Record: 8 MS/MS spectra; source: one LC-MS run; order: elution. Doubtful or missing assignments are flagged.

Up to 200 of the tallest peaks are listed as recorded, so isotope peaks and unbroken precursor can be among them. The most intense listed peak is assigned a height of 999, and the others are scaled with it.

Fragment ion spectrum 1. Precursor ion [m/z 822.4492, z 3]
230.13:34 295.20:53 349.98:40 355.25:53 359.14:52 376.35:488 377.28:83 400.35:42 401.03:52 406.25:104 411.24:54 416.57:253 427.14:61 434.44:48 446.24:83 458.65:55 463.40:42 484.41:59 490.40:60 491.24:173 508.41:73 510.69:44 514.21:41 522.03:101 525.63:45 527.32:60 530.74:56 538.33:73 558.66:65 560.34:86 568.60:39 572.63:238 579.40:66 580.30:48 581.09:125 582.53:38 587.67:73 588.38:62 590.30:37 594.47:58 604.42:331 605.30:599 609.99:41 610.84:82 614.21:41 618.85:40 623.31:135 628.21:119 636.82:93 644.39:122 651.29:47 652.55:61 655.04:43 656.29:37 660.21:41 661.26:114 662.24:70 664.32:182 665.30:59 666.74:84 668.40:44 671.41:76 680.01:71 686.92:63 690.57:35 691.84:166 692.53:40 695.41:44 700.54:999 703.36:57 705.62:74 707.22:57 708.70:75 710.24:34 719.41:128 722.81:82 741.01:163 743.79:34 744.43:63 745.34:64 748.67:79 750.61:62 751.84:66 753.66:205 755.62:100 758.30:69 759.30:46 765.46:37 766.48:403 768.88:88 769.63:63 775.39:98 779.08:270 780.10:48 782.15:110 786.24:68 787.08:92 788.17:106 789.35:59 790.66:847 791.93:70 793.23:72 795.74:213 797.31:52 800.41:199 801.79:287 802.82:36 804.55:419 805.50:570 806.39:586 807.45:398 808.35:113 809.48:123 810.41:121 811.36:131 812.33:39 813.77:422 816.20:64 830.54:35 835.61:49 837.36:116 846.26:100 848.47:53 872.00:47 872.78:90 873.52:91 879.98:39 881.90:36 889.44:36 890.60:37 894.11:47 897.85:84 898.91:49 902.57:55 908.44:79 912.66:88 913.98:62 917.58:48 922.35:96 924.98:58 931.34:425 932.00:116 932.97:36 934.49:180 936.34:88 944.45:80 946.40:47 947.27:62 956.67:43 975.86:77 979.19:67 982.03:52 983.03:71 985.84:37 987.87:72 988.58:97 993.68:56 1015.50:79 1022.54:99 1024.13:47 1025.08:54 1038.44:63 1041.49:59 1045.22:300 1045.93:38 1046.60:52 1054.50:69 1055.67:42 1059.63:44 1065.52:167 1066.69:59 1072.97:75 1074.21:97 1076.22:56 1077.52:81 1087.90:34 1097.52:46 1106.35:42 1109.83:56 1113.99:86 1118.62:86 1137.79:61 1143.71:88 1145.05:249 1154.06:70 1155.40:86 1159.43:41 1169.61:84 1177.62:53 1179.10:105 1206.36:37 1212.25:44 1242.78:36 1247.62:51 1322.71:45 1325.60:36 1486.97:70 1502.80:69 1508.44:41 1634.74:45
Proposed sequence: [TMT6plex]-EK[TMT6plex]DLAQQQMQSDLDK[TMT6plex] with an M+1 precursor (0.98)
Protein: Rootletin (CROCC, Q5TZA2); Species: Homo sapiens
Fragment matches:
700.54 → b8++
806.39 → y5
376.35 → y1
931.34 → b12++
604.42 → y3
1045.22 → b14++
934.49 → y6
491.24 → y2
1065.52 → y7
719.41 → y4
661.26 → y9++
636.82 → b7++
873.52 → b11++
1143.71 → b6
377.28 → y1 M+1
944.45 → b4
1066.69 → y7 M+1

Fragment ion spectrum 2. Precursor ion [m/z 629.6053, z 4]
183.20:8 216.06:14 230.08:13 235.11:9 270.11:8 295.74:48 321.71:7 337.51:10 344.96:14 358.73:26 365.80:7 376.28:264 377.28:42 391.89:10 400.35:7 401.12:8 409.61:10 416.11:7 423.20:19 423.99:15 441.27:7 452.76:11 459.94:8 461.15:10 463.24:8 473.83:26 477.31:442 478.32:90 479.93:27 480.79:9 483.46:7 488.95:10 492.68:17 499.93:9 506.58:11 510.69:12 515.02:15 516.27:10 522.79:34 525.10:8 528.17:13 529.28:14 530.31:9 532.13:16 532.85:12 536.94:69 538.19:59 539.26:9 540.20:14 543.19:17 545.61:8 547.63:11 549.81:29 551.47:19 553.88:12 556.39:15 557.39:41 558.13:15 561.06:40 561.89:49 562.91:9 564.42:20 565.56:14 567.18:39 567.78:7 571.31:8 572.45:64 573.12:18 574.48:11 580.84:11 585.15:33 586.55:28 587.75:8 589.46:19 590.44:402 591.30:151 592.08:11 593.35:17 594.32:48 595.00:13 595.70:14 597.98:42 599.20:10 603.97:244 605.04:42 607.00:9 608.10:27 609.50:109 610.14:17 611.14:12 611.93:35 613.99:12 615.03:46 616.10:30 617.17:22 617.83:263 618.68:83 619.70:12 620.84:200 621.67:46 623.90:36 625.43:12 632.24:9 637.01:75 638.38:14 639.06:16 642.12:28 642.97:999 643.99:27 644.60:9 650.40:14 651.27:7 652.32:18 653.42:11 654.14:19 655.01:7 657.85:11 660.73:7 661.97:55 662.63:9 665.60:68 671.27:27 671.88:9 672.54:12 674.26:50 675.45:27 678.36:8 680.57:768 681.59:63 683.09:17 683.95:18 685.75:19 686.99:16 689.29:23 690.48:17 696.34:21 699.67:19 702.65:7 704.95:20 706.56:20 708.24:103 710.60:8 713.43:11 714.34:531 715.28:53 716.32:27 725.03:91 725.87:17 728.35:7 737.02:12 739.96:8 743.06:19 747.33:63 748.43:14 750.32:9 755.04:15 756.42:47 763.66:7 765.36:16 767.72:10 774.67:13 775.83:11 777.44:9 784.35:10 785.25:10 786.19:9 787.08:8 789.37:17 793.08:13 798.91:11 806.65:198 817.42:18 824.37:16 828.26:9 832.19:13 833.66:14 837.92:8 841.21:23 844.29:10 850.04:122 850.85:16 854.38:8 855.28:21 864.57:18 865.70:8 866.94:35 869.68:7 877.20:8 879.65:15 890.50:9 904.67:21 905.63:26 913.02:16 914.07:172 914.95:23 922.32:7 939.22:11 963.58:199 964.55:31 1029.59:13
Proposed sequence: [TMT6plex]-K[TMT6plex]EENLADW[Trp->Kynurenin]YSQVITK[TMT6plex] (0.85)
Protein: Bifunctional glutamate/proline--tRNA ligase (EPRS1, P07814); Species: Homo sapiens
Fragment matches:
477.31 → y2
590.44 → y3
376.28 → y1
963.58 → b12++
806.65 → b9++
914.07 → b11++
591.30 → y3 M+1
850.04 → b10++
725.03 → b8++
478.32 → y2 M+1
377.28 → y1 M+1
904.67 → y6

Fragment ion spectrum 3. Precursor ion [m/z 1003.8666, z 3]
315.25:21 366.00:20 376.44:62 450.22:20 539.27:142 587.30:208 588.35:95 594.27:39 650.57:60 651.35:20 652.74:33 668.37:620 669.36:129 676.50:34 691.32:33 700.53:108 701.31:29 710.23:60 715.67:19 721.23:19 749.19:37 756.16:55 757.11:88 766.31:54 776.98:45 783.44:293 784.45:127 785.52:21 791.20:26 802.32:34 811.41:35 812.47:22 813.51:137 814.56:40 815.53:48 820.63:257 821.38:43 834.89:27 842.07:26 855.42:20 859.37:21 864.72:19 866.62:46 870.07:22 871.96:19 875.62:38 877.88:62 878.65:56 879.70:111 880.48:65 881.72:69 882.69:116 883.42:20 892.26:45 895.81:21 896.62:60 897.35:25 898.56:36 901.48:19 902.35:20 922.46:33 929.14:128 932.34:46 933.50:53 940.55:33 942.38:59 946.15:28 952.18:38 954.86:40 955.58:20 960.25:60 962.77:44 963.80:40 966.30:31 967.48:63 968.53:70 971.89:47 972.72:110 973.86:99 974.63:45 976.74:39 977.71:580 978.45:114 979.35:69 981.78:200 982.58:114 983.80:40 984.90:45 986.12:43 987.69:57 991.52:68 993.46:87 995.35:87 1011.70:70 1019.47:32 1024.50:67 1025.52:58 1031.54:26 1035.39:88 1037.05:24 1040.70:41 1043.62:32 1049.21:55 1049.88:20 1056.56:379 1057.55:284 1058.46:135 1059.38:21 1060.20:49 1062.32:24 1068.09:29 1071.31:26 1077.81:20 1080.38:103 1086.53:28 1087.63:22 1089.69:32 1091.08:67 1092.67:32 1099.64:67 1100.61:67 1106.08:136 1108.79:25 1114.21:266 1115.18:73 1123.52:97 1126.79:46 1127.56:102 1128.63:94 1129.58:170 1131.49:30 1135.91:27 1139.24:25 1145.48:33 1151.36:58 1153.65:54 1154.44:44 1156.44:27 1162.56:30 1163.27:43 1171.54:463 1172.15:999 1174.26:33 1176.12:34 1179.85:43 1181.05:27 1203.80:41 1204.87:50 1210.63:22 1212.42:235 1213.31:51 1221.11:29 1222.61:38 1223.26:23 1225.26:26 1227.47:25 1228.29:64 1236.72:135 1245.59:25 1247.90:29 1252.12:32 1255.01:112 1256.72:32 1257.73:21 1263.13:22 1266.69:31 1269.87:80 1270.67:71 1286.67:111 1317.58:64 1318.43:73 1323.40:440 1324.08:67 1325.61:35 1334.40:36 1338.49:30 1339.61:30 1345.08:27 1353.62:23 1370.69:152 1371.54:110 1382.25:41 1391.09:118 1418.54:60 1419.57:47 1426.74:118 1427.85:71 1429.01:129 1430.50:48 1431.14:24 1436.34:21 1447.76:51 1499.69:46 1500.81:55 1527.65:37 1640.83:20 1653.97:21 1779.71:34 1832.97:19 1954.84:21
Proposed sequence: [TMT6plex]-LEDLLQDAQDEK[TMT6plex]EQLN[Deamidated]EYK[TMT6plex] (0.99)
Protein: Plectin (PLEC, Q15149); Species: Homo sapiens
Fragment matches:
668.37 → y3
977.71 → y12++
1171.54 → b16++
1056.56 → b7
783.44 → y4
1114.21 → b15++
820.63 → y9++
1212.42 → y16++
587.30 → b3
1370.69 → b10
539.27 → y2
813.51 → b5
669.36 → y3 M+1
929.14 → b12++
784.45 → y4 M+1
1371.54 → b10 M+1
700.53 → b4
1127.56 → b8
588.35 → b3 M+1
1035.39 → y13++
993.46 → b13++
1269.87 → y17++
1024.50 → y6
1153.65 → y7
1499.69 → b11
814.56 → b5 M+1
315.25 → a1

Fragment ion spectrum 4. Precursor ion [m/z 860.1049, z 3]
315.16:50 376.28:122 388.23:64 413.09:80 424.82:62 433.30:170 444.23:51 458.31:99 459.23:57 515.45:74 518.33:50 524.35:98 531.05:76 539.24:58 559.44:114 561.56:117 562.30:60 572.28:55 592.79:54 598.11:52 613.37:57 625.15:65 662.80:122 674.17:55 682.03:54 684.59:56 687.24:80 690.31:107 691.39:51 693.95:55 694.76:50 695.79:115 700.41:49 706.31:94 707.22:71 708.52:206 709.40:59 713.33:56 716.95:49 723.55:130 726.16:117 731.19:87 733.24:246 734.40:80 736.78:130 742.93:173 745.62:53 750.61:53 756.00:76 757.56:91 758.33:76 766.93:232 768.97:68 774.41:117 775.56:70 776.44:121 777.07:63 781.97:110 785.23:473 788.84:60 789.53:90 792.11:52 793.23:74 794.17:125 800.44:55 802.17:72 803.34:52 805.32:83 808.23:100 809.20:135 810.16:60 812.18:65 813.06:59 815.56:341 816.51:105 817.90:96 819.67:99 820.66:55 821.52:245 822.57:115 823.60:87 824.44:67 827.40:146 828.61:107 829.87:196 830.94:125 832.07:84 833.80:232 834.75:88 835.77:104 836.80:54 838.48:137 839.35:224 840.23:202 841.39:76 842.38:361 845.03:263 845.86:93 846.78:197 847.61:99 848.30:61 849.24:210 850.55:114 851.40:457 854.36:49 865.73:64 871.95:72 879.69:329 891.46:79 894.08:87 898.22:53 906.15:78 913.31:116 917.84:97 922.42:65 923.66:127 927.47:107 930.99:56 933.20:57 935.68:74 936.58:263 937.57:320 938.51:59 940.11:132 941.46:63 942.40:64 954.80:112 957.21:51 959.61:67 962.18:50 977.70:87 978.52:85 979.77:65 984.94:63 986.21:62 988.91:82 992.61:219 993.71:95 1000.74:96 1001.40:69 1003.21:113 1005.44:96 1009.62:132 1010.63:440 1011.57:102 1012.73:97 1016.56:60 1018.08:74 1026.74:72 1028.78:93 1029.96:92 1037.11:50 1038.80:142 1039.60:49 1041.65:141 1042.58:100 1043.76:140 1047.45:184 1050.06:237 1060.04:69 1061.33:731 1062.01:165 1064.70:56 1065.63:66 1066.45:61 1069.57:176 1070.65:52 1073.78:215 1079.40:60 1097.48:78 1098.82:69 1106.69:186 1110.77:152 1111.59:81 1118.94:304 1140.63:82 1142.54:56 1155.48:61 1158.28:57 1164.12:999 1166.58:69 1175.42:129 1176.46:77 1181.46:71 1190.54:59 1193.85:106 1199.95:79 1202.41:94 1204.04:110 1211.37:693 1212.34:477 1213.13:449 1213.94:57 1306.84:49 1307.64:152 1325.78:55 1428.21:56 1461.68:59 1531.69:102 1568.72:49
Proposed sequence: not identified

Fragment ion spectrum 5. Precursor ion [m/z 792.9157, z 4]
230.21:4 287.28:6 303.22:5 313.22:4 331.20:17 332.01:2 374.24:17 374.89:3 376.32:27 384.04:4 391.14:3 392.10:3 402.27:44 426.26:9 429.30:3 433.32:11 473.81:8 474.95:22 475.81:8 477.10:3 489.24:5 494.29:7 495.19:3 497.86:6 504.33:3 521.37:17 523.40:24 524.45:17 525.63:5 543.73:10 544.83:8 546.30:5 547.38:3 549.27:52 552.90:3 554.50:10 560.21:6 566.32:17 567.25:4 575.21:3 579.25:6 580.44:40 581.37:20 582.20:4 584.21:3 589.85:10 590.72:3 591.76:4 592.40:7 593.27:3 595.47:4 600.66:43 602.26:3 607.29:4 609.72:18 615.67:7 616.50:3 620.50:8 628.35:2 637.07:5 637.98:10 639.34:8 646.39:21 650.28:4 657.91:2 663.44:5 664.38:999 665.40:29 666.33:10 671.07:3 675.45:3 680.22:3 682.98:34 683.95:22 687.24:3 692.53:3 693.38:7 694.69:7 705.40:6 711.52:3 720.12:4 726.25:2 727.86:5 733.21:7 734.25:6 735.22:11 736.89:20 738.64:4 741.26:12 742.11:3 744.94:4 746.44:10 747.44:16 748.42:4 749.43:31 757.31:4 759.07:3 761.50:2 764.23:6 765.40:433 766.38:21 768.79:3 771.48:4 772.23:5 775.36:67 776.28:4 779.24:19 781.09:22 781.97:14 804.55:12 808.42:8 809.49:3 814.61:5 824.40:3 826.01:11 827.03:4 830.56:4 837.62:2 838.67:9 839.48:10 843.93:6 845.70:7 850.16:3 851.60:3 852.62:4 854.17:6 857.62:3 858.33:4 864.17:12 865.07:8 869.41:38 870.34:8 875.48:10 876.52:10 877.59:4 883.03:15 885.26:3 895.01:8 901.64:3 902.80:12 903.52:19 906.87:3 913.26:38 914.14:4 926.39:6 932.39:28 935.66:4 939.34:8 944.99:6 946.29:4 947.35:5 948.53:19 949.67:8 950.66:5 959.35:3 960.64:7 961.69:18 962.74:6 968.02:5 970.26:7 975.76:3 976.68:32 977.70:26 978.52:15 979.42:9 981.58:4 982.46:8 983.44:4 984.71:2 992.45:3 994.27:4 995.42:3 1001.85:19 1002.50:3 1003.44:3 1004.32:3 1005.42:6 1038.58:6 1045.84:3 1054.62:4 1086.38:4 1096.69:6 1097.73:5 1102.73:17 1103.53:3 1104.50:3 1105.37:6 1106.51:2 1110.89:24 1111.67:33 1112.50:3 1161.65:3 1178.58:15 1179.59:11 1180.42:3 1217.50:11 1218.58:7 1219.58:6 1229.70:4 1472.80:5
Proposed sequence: [TMT6plex]-NEC[Carbamidomethyl]LEAGTLFQDPSFPAIPSALGFK[TMT6plex] with an M+1 precursor (0.45) or [TMT6plex]-NEC[Carbamidomethyl]LEAGTLFQ[Deamidated]DPSFPAIPSALGFK[TMT6plex] (0.15) or [TMT6plex]-N[Deamidated]EC[Carbamidomethyl]LEAGTLFQDPSFPAIPSALGFK[TMT6plex] (0.05)
Fragment matches, taking the likeliest candidate:
580.44 → y3
1111.67 → y19++
376.32 → y1
1110.89 → b18++
523.40 → y2
781.09 → y13++
474.95 → y7++
581.37 → y3 M+1

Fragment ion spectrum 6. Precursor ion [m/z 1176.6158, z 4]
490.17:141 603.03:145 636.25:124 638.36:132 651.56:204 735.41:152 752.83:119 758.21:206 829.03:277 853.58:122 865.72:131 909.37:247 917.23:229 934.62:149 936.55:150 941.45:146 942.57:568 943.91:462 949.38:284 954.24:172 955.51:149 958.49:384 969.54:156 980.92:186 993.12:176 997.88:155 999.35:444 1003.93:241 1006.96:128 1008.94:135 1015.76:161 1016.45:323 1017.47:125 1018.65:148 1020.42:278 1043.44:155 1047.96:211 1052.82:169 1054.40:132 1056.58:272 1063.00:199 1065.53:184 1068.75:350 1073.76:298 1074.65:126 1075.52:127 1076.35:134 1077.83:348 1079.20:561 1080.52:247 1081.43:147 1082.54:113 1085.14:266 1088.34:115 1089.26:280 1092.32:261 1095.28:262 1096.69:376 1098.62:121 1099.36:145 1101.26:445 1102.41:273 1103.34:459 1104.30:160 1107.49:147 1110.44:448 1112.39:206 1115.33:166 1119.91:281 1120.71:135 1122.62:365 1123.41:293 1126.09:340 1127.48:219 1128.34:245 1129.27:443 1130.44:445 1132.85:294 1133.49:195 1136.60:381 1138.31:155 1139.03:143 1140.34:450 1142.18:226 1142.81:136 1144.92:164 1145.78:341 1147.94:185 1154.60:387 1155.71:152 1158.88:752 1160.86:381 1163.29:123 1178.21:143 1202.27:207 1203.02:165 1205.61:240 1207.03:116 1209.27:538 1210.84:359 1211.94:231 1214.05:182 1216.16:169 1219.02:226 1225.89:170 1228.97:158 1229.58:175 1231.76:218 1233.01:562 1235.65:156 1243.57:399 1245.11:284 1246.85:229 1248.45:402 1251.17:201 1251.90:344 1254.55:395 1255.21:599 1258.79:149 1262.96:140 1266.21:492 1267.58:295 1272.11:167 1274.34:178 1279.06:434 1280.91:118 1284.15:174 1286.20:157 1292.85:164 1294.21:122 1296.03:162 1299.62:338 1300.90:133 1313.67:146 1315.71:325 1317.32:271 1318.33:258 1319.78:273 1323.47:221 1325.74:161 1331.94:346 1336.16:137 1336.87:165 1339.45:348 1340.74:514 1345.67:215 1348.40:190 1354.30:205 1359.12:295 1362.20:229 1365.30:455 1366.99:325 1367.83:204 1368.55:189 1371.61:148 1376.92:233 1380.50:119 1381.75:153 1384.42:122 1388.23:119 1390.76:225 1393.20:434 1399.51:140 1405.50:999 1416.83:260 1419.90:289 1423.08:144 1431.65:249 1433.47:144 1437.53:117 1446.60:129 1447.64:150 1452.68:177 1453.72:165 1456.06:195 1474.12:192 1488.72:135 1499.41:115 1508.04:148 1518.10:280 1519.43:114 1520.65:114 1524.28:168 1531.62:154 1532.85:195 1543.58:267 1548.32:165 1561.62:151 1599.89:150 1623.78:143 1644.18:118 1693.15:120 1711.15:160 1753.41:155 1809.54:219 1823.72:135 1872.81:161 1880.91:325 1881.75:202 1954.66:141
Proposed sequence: [TMT6plex]-DLIADSNPM[Oxidation]VVANAVAALSEISESHPNSNLLDLNPQNINK[TMT6plex] with an M+1 precursor (0.60)
Fragment matches:
942.57 → y6
1279.06 → b23++
958.49 → b7
1880.91 → b34++
1016.45 → y26+++
1056.58 → y7
1390.76 → b25++
490.17 → y2

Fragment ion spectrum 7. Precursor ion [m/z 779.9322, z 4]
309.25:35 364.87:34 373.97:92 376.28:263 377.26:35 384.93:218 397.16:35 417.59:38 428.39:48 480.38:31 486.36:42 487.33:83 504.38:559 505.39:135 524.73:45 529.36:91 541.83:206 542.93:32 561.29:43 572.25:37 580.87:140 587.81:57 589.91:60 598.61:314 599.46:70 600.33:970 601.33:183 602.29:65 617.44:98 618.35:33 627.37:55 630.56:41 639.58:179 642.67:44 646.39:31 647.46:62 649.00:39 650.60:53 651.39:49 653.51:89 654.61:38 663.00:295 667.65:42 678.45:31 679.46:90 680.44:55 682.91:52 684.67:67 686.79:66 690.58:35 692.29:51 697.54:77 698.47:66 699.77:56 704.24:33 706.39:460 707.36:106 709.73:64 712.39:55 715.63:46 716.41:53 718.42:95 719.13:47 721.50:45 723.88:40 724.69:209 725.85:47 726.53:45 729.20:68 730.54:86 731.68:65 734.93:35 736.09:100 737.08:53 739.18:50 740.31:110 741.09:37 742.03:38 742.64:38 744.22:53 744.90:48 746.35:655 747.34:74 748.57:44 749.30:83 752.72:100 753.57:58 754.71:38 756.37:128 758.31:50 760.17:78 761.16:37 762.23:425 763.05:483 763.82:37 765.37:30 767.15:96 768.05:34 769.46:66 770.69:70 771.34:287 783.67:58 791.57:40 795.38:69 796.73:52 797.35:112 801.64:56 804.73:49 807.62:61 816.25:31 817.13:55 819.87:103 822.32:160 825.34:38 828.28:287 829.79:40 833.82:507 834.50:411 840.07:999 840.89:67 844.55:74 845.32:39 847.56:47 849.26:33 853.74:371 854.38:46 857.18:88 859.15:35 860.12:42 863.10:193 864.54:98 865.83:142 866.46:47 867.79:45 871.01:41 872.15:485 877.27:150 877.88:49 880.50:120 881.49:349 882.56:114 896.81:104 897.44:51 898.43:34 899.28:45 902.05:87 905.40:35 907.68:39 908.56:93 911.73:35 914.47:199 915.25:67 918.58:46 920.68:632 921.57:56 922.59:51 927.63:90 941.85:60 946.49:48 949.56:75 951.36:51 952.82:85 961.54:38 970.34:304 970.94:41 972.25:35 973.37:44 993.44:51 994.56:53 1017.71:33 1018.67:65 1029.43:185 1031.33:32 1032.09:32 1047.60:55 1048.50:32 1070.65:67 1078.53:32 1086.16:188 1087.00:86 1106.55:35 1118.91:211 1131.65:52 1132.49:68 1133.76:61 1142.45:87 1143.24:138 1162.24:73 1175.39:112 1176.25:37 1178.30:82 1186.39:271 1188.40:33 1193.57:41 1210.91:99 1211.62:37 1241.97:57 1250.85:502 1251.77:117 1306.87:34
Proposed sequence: [TMT6plex]-EGLAPPSPSLVSDLLSELNISEIQK[TMT6plex] and a sodium ion in place of a proton (+21.982 Da), position not fixed by the fragments (0.90)
Protein: Protein bicaudal D homolog 2 (BICD2, Q8TD16); Species: Homo sapiens
Fragment matches:
600.33 → b4
746.35 → y4
920.68 → y14++
504.38 → y2
1250.85 → b22++
763.05 → y11++
706.39 → y10++
853.74 → b15++
881.49 → b7
970.34 → y15++
663.00 → y9++
1186.39 → b21++
376.28 → y1
1118.91 → y18++
1086.16 → b19++
601.33 → b4 M+1
877.27 → y13++
505.39 → y2 M+1
882.56 → b7 M+1
740.31 → b13++
1210.91 → y20++
617.44 → y3
373.97 → y4++
529.36 → b3
487.33 → y2-NH3
747.34 → y4 M+1
377.26 → y1 M+1
618.35 → y3 M+1

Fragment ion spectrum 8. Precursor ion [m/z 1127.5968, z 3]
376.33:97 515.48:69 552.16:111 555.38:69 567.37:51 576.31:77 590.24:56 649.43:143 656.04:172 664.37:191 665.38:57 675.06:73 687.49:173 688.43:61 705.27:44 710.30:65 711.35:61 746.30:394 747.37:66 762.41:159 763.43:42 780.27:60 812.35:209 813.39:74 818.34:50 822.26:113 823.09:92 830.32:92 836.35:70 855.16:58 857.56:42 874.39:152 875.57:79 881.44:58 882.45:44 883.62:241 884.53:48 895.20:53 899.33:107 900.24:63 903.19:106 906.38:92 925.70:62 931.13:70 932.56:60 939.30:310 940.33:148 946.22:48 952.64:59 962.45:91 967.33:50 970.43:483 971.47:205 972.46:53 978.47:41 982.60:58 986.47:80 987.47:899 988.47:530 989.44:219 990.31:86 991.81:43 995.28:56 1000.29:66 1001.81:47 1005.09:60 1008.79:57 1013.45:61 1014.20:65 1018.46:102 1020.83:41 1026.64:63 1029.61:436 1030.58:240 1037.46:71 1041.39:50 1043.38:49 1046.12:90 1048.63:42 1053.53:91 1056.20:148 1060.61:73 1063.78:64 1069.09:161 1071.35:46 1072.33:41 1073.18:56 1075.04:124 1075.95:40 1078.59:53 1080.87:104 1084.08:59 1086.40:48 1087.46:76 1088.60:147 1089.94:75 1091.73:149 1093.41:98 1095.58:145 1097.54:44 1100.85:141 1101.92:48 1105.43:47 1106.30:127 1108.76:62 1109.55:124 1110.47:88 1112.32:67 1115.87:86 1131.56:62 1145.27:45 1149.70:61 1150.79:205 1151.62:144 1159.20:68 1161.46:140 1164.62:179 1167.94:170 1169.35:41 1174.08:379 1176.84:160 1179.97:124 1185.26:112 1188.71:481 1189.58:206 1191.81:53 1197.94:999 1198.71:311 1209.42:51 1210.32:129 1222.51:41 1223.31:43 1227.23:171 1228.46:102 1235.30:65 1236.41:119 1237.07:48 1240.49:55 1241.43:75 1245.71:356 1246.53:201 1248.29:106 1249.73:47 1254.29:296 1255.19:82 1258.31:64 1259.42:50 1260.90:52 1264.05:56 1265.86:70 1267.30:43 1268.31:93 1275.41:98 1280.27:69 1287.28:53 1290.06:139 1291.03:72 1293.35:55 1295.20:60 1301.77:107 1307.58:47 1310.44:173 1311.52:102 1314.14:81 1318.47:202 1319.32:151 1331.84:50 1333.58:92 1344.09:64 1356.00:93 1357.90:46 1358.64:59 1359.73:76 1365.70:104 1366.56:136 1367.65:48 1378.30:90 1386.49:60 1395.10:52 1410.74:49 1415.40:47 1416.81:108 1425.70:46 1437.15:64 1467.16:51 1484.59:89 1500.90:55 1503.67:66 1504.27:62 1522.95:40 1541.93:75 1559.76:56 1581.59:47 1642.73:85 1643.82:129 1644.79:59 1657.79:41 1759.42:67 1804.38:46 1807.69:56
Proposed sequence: [TMT6plex]-FM[Oxidation]C[Trioxidation]AQLPNPVLDSISIIDTPGILSGEK[TMT6plex] (0.40)
Fragment matches:
1197.94 → y21++
987.47 → b6
988.47 → b6 M+1
970.43 → b6-NH3
1188.71 → y21-H2O++
1029.61 → y8
746.30 → b4
1245.71 → y10
1254.29 → y22++
1030.58 → y8 M+1
971.47 → b6-NH3 M+1
1318.47 → y23++
1246.53 → y10 M+1
1310.44 → b22++
1176.84 → b19++
762.41 → y5
874.39 → b5
649.43 → y4
376.33 → y1
747.37 → b4 M+1
932.56 → y7
763.43 → y5 M+1
857.56 → y6-H2O

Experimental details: The sample was prepared from Homo sapiens. Recorded for this sample: fraction: 18. Proteins were digested with trypsin. The spectra come from Orbitrap Fusion Lumos, and fragmentation was by CID. Low-resolution MS/MS; allow 0.5 m/z on fragment masses.